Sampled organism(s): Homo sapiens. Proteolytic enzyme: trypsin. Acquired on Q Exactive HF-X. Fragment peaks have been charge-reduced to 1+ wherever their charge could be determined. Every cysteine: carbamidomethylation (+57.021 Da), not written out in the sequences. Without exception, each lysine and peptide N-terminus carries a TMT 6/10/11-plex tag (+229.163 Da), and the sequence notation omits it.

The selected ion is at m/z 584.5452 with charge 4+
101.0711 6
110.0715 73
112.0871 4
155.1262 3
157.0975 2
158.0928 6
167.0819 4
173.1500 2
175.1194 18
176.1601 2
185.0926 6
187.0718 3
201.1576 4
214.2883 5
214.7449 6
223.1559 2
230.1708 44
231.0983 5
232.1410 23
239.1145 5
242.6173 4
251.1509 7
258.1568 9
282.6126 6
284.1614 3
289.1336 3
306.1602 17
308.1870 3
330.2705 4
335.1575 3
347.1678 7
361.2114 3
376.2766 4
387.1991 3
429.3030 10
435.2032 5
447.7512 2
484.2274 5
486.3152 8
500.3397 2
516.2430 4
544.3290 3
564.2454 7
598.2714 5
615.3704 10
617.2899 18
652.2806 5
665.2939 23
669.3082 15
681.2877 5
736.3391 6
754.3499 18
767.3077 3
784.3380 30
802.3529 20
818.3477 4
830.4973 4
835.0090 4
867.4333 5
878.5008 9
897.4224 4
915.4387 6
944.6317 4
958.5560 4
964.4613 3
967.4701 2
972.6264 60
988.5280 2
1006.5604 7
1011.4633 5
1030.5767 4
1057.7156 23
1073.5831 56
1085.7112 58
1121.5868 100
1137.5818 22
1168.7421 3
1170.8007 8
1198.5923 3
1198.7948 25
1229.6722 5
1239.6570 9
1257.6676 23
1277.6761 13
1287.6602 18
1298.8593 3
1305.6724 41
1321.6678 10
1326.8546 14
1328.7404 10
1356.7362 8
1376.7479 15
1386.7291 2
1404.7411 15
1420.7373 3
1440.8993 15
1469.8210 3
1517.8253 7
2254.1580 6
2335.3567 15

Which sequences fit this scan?
M[+15.9949]CKQDPSVLHTEEMR, 95%

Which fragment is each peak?
175.1194 = y1 | 306.1602 = y2 | 435.2032 = y3 | 564.2454 = y4 | 665.2939 = y5 | 802.3529 = y6 | 915.4387 = y7 | 1198.5923 = y10 | 447.7512 = b3^2+ | 1137.5818 = b5 | 1321.6678 = b7 | 1420.7373 = b8 | 158.0928 = y1-NH3 | 289.1336 = y2-NH3 | 784.3380 = y6-H2O | 897.4224 = y7-H2O | 830.4973 = b3-CH4SO | 958.5560 = b4-CH4SO | 1073.5831 = b5-CH4SO | 1257.6676 = b7-CH4SO | 1356.7362 = b8-CH4SO | 1469.8210 = b9-CH4SO | 284.1614 = internal PSV | 101.0711 = immonium Q | 110.0715 = immonium H | 112.0871 = immonium R-NH3 | 230.1708 = tag ion

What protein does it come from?
Putative protein FAM10A5 (ST13P5, Q8NFI4), residues 15 to 29; the same sequence is also encoded elsewhere (other genes: 1).